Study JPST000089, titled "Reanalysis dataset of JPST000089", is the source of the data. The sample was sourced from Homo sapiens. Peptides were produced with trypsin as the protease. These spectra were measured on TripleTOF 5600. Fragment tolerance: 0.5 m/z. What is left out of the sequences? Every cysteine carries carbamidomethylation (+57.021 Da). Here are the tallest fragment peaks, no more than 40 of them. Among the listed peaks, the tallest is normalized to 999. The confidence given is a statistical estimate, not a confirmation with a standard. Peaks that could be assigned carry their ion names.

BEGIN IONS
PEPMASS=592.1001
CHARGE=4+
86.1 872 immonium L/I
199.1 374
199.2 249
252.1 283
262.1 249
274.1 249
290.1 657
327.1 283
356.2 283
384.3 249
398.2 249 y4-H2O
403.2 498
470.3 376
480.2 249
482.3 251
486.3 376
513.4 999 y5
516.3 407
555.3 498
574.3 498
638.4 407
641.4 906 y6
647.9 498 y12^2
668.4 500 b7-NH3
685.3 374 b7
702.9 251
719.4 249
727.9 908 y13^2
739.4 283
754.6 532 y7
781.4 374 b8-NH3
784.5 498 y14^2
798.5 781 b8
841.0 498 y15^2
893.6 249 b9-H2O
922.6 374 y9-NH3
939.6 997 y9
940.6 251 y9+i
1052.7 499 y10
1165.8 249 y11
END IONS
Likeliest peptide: TGLENGILLCELLNAIKPGLVK, 90%
Modifications: only the fixed ones; Formula: C106H185N27O31S; Monoisotopic mass: 2364.3451 Da; Precursor mass error: +11.1 ppm; Bond coverage: 10 of 21; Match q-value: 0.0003; From protein: LIM and calponin homology domains-containing protein 1 (LIMCH1, Q9UPQ0); Observed mass: 2364.371 Da; Order not fixed by the main ion series: T1-I7, N14-A15, P18-K22